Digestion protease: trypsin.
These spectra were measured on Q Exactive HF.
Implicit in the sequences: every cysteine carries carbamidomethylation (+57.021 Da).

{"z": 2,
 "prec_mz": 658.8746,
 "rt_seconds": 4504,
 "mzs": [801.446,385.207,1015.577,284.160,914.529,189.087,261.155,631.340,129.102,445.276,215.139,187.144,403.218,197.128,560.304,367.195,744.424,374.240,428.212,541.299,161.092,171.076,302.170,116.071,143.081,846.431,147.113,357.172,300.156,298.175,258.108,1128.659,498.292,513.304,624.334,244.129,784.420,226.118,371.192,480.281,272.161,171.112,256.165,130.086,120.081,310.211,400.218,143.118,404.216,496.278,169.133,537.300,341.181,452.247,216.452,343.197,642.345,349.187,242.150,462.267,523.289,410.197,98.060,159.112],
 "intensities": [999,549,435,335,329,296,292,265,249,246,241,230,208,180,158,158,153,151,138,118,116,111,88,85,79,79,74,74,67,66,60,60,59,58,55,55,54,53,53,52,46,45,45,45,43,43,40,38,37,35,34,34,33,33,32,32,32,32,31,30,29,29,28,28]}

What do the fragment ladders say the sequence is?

The precursor has m/z 658.8746 and charge 2+, which gives a neutral mass of 1315.735 Da.

Here is the y series, read from the C-terminus and starting from water plus a proton (19.018):
y1 147.113: +128.095 = K
y2 261.155: +114.042 = N
y3 374.240: +113.085 = L/I
y4 445.276: +71.036 = A
y5 560.304: +115.028 = D
y6 631.340: +71.036 = A
y7 744.424: +113.084 = L/I
y8 801.446: +57.022 = G
y9 914.529: +113.083 = L/I
y10 1015.577: +101.048 = T
y11 1128.659: +113.082 = L/I
From the last y ion to the intact peptide (MH+): 188.08 = maybe S + T; order not shown

The b-ion series, read from the N-terminus, with a start of 1.007 (one proton):
b2 189.087: +188.080 = maybe G + M, or S + T; order not shown
b3 302.170: +113.083 = L/I
b4 403.218: +101.048 = T

What the steps support is [188.080 Da]LTLGLADALNK; they leave the rest open. L = Leu or Ile.

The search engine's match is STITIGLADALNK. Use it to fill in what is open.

188.080 Da is ST, whose residues add up to 188.080.
Total: 1315.735 Da calculated, 1315.735 Da from the precursor.

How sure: confident
Peak identities: 129.10 (y1-H2O), 130.09 (y1-NH3), 143.12 (IG-CO internal), 147.11 (y1), 161.09 (a2), 171.08 (b2-H2O), 171.11 (IG internal), 187.14 (TI-CO internal), 189.09 (b2), 197.13 (TI-H2O internal), 215.14 (TI internal), 242.15 (GLA internal), 244.13 (y2-NH3), 258.11 (ADA internal), 261.16 (y2), 272.16 (TIG internal), 284.16 (b3-H2O), 300.16 (LAD internal), 302.17 (b3), 371.19 (LADA internal), 374.24 (y3), 385.21 (b4-H2O), 403.22 (b4), 445.28 (y4), 498.29 (b5-H2O), 560.30 (y5), 631.34 (y6), 744.42 (y7), 784.42 (y8-NH3), 801.45 (y8), 914.53 (y9), 1015.58 (y10), 1128.66 (y11)